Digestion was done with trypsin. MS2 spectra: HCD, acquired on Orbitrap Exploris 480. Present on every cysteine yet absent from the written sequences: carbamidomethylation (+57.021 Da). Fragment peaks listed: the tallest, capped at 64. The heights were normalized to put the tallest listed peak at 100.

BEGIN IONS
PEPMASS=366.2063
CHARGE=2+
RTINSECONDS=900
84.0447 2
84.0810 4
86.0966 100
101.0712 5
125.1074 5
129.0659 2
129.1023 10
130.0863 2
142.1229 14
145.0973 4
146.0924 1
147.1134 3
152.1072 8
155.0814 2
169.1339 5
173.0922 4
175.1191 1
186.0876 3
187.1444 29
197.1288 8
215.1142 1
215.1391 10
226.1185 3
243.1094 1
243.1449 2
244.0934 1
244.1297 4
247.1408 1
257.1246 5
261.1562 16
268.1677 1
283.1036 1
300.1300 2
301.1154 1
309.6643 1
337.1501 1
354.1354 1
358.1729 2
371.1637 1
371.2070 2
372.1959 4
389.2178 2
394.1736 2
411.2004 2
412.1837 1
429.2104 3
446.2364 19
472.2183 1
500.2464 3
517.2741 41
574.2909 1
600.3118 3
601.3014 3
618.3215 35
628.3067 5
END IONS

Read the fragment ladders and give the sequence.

At charge 2+, a precursor m/z of 366.2063 gives a neutral mass of 730.398 Da.

y series from the C-terminal end, starting value H2O + H+ (19.018):
y1 147.1134: +128.0956 = K
y2 261.1562: +114.0428 = N
y3 389.2178: +128.0616 = Q
y4 446.2364: +57.0186 = G
y5 517.2741: +71.0377 = A
y6 618.3215: +101.0474 = T
MH+ - last y ion: 113.08 = L/I

The spectrum matches LTAGQNK, whose calculated mass is 730.397 Da. The steps do not tell L from I, so the letters chosen there are not shown by the ladders.

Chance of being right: 99%
Annotation:
  84.0447 Imm-Q-NH3
  84.0810 Imm-K-NH3
  86.0966 Imm-L/I
  101.0712 Imm-Q
  129.0659 AG internal
  129.1023 y1-H2O
  130.0863 y1-NH3
  145.0973 TA-CO internal
  147.1134 y1
  155.0814 TA-H2O internal
  173.0922 TA internal
  186.0876 GQ internal
  187.1444 a2
  197.1288 b2-H2O
  215.1142 QN-CO internal
  215.1391 b2
  243.1094 QN internal
  243.1449 y2-H2O
  244.1297 y2-NH3
  257.1246 AGQ internal
  261.1562 y2
  268.1677 b3-H2O
  300.1300 GQN internal
  309.6643 y6^2+
  358.1729 TAGQ internal
  371.2070 y3-H2O
  389.2178 y3
  429.2104 y4-NH3
  446.2364 y4
  500.2464 y5-NH3
  517.2741 y5
  600.3118 y6-H2O
  618.3215 y6